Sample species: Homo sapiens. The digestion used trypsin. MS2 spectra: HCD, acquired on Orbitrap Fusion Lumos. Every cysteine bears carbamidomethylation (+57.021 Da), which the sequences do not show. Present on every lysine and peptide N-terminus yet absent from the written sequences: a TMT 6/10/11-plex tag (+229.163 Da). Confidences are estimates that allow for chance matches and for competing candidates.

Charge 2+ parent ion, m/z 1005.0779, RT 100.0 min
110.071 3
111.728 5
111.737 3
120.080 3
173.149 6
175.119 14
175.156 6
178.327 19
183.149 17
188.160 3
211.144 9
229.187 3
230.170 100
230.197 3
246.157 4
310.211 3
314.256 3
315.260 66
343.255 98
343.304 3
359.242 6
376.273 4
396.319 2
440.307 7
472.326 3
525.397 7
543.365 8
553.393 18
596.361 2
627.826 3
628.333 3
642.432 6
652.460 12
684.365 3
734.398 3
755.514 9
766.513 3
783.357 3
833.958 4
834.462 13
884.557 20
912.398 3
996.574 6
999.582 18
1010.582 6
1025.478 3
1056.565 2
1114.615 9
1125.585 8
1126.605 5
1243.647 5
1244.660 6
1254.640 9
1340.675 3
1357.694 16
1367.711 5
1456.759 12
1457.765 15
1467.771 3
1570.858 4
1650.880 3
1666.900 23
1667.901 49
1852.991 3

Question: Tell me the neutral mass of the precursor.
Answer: From (m/z − 1.00728) × 2 we get 2008.141 Da.

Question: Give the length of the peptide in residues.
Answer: 16 amino acid residues.

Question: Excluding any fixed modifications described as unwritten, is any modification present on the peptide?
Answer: No, none.

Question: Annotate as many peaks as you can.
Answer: 175.119 -> y_1 +R | 246.157 -> y_2 +A | 359.242 -> y_3 +I | 472.326 -> y_4 +I | 543.365 -> y_5 +A | 642.432 -> y_6 +V | 755.514 -> y_7 +L | 884.557 -> y_8 +E | 999.582 -> y_9 +D | 1114.615 -> y_10 +D | 1243.647 -> y_11 +E | 1357.694 -> y_12 +N | 1456.759 -> y_13 +V | 1666.900 -> y_15 +PI | 833.958 -> y_15^2 | 343.255 -> b_1 +L | 440.307 -> b_2 +P | 553.393 -> b_3 +I | 652.460 -> b_4 +V | 766.513 -> b_5 +N | 1010.582 -> b_7 +ED | 1125.585 -> b_8 +D | 1254.640 -> b_9 +E | 1367.711 -> b_10 +L | 1340.675 -> y_12-NH3 | 315.260 -> a_1 | 525.397 -> a_3 | 996.574 -> p-NH3^2 | 183.149 -> internal-PI-CO | 211.144 -> internal-PI | 310.211 -> internal-PIV | 230.170 -> tag ion | 1244.660 -> y_11 iso1 | 1457.765 -> y_13 iso1

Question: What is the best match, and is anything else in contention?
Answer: LPIVNEDDELVAIIAR
Estimated confidence: 0.99
Other contenders: none found

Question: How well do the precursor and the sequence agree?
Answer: The calculated m/z is 1005.0776, so the error is +0.2 ppm.